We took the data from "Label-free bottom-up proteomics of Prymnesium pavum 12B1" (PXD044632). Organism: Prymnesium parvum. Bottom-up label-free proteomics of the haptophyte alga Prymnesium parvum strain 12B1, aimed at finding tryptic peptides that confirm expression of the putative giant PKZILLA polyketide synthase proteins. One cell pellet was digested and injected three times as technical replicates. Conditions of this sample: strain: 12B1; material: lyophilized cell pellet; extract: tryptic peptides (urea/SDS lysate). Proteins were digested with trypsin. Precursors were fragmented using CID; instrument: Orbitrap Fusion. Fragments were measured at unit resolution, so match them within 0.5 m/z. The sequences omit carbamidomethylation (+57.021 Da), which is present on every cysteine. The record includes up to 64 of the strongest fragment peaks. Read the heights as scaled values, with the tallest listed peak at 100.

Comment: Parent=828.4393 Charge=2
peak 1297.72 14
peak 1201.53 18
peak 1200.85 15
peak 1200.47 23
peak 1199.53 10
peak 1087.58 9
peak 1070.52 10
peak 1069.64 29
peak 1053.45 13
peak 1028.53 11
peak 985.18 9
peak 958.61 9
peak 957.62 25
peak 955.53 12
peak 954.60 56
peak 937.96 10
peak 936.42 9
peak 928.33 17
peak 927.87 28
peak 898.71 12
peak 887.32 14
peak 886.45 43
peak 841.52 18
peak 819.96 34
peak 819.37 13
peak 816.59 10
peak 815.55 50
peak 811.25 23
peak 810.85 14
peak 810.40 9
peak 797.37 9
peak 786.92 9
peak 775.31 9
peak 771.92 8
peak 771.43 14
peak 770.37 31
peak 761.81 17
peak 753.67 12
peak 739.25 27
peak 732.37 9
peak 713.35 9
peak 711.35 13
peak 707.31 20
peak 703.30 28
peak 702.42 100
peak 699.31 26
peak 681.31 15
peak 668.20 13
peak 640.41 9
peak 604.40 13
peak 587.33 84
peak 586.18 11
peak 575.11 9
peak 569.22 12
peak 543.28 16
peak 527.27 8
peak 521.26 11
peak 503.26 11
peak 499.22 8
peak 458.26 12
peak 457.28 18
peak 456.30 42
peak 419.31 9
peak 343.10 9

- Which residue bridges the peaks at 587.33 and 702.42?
  The gap comes to 115.09. The residue that fits is aspartate (D), residue mass 115.03.

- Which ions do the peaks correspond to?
  y3 +LMR 419.31
y5 +PA 587.33
y6 +D 702.42
y7 +L 815.55
y8 +A 886.45
y9 +A 957.62
y10 +A 1028.53
y16++ 771.92
b6 499.22
b9 +EAA 770.37
b10 +A 841.52
b11 +L 954.60
b12 +D 1069.64
parent-H2O++ 819.37
y6 isotope 703.30
b9 isotope 771.43
y7 isotope 816.59
y8 isotope 887.32
b11 isotope 955.53
y9 isotope 958.61
b12 isotope 1070.52

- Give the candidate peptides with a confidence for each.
  LAATAAEAAALDPALMR
Match confidence: 99%

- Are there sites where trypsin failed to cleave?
  Zero missed sites.

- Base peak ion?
  What appears at m/z 702.42 is y6, namely the last 6 residues (DPALMR), charge 1+.